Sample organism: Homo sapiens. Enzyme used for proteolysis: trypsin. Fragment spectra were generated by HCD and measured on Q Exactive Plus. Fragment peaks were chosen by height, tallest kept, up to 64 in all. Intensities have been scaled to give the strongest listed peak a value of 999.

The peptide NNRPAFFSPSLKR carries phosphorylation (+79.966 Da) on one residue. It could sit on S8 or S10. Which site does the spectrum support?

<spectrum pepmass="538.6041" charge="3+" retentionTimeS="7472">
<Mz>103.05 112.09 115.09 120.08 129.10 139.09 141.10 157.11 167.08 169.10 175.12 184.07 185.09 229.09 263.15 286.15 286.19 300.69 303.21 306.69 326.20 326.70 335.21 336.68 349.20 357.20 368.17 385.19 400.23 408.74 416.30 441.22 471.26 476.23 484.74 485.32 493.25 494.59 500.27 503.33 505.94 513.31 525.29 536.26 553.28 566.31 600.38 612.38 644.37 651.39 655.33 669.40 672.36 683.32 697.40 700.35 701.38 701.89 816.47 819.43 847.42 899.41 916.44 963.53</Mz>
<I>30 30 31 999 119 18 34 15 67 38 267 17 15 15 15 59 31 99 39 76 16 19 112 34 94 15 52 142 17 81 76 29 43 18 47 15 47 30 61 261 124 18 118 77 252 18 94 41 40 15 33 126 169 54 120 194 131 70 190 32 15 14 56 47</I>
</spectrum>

The ion evidence from y5²⁺ at 300.69, y4 at 503.33 and y5 at 600.38 matches a modified S8 and not a modification on S10. S8 carries the modification: NNRPAFFS[Phospho]PSLKR.

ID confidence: firm
Assignments: [(175.12, "y1"), (303.21, "y2"), (416.30, "y3"), (503.33, "y4"), (600.38, "y5"), (300.69, "y5²⁺"), (229.09, "b2"), (385.19, "b3"), (553.28, "b5"), (700.35, "b6"), (847.42, "b7"), (157.11, "y1-H2O"), (286.19, "y2-NH3"), (485.32, "y4-H2O"), (669.40, "y6-H3PO4"), (335.21, "y6-H3PO4²⁺"), (816.47, "y7-H3PO4"), (408.74, "y7-H3PO4²⁺"), (963.53, "y8-H3PO4"), (566.31, "y10-H3PO4²⁺"), (644.37, "y11-H3PO4²⁺"), (368.17, "b3-NH3"), (536.26, "b5-NH3"), (683.32, "b6-NH3"), (916.44, "b8-H3PO4"), (357.20, "a3"), (525.29, "a5"), (672.36, "a6"), (819.43, "a7"), (505.94, "p-H3PO4³⁺"), (141.10, "int PA-CO"), (167.08, "int PS-H2O"), (169.10, "int PA"), (185.09, "int PS"), (112.09, "Imm-R-NH3"), (120.08, "Imm-F")]